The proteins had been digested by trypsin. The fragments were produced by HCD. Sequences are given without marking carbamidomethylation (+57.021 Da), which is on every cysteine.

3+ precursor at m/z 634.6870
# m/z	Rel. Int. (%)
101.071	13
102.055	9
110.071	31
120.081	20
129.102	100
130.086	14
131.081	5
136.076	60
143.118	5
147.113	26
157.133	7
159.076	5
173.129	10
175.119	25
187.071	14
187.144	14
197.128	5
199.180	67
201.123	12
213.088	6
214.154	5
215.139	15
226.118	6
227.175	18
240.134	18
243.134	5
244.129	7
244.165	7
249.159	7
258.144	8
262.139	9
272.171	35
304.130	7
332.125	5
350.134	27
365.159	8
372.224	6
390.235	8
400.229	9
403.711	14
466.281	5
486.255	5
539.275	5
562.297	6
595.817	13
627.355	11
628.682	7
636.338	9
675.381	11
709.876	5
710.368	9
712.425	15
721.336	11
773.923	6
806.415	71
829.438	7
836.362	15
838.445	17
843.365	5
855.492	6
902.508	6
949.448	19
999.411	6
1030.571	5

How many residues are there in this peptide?
16 amino acid residues.

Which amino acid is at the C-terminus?
K, lysine.

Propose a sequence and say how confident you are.
LIEKLDIKLDSEDKDK (prob. 99%)

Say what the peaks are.
y1-H2O (129.102) | a2 (199.180) | y1 (147.113) | y8 (949.448) | b2 (227.175) | y14²⁺ (838.445) | b6 (712.425) | y7 (836.362) | y1-NH3 (130.086) | y10²⁺ (595.817) | y6 (721.336) | immonium E (102.055) | y2 (262.139) | y3 (390.235) | y14-H2O²⁺ (829.438) | parent-H2O³⁺ (628.682) | y2-H2O (244.129) | y3-H2O (372.224) | y13²⁺ (773.923) | internal EKLD (486.255) | y9²⁺ (539.275) | y12²⁺ (709.876)